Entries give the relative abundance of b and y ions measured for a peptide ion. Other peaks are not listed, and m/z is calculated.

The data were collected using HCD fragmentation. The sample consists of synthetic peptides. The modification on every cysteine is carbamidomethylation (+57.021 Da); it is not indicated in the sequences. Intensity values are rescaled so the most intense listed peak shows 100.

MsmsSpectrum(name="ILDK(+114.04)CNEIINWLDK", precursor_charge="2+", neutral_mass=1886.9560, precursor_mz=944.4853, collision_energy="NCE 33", mz_array=[147.113, 227.175, 262.140, 342.202, 375.224, 561.303, 584.340, 675.346, 744.371, 773.888, 788.430, 831.401, 858.414, 887.943, 901.514, 987.456, 1030.557, 1100.541, 1144.600, 1213.625, 1304.630, 1327.667, 1546.768, 1661.795], intensity_array=[27, 21, 67, 6, 53, 53, 14, 100, 9, 24, 68, 19, 7, 19, 39, 32, 28, 20, 50, 11, 76, 10, 8, 11], annotation=["y1", "b2", "y2", "b3", "y3", "y4", "b4", "y5", "b5", "y11++", "y6", "y12++", "b6", "y13++", "y7", "b7", "y8", "b8", "y9", "b9", "y10", "b10", "y11", "y12"])

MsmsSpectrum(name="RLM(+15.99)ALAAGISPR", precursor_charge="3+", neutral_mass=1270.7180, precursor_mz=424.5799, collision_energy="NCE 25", mz_array=[175.119, 209.118, 236.648, 244.636, 265.158, 270.192, 272.172, 300.677, 301.178, 336.697, 359.204, 372.215, 400.726, 417.228, 472.288, 488.265, 529.309, 600.346, 601.349, 671.383, 672.386, 743.423, 800.445], intensity_array=[4, 8, 6, 5, 2, 1, 9, 7, 19, 14, 58, 5, 2, 9, 22, 67, 100, 53, 56, 42, 77, 9, 18], annotation=["y1", "b3++", "y4++", "b4++", "y5++", "b2", "y2", "y6++", "b5++", "b6++", "y3", "b7++", "b8++", "b3", "y4", "b4", "y5", "y6", "b5", "y7", "b6", "b7", "b8"])

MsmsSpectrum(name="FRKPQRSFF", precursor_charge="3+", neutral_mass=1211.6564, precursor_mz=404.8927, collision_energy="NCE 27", mz_array=[166.086, 391.203, 407.246, 432.272, 450.762, 524.296, 533.301, 556.288, 684.346, 781.399], intensity_array=[100, 17, 17, 25, 25, 83, 67, 17, 17, 17], annotation=["y1", "y6++", "b6++", "b3", "b7++", "b8++", "y8++", "y4", "y5", "y6"])

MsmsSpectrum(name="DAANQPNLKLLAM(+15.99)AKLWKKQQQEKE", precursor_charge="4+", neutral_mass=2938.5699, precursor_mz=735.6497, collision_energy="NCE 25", mz_array=[187.071, 814.130, 894.830, 918.509], intensity_array=[50, 100, 50, 67], annotation=["b2", "y20+++", "y22+++", "y23+++"])

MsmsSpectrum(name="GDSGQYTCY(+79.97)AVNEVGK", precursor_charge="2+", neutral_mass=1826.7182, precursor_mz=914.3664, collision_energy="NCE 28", mz_array=[147.113, 173.056, 204.134, 260.088, 303.203, 317.109, 432.245, 445.168, 546.288, 560.231, 608.231, 610.755, 645.357, 692.286, 709.279, 716.394, 828.342, 869.309, 959.423, 1119.454, 1183.376, 1220.502, 1282.445, 1383.565], intensity_array=[7, 2, 42, 7, 22, 2, 15, 17, 40, 3, 11, 3, 16, 4, 8, 21, 3, 3, 21, 43, 3, 100, 8, 58], annotation=["y1", "b2", "y2", "b3", "y3", "b4", "y4", "b5", "y5", "y9++", "b6", "y10++", "y6", "y11++", "b7", "y7", "y14++", "b8", "y8", "y9", "b10", "y10", "b11", "y11"])